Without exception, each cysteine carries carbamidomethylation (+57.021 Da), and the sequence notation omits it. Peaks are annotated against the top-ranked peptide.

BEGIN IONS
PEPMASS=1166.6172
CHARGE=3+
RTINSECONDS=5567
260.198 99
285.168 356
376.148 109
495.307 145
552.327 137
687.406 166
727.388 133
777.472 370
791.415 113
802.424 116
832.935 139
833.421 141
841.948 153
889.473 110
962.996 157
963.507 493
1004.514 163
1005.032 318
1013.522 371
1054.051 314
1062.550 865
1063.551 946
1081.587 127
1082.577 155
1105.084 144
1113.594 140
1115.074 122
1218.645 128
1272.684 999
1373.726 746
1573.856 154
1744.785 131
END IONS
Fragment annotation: 260.198 y2, 687.406 y6, 802.424 y7, 1062.550 y9, 1272.684 y11, 1373.726 y12, 1573.856 y14, 285.168 b2, 495.307 b4, 552.327 b5, 777.472 b7, 727.388 b13++, 791.415 b15++, 841.948 b16++, 962.996 b18++, 1013.522 b19++, 1113.594 b21++, 1218.645 b23++, 832.935 b16-H2O++, 833.421 b16-NH3++, 889.473 b17-H2O++, 1004.514 b19-H2O++, 1054.051 b20-H2O++, 1105.084 b21-NH3++, 376.148 int. PYD, 1063.551 y9 M+1
Peptide call: RQPLGPKPGFM[Oxidation]VEGATLETVTPIPYDVVNDLK
Confidence: very likely
Elemental formula: C158H253N39O48S
Mass error: +0.6 ppm
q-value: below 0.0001
Protein: 60S ribosomal protein L21 (LOC101257121, A0A3Q7IJQ0)
Position in protein: 130-161
Stretches of unproven order: R1-Q2, P3-L4, P6-K7, P8-E13, G14-A15, L17-E18, P22-I23, P24-Y25, V27-D30, L31-K32

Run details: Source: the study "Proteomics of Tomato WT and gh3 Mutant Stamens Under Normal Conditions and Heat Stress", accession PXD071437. organism=Solanum lycopersicum. Conditions of this sample: strain: Micro-Tom; material: stamens from 10 mm floral buds. Peptides were produced with trypsin as the protease. The spectra were recorded on Q Exactive.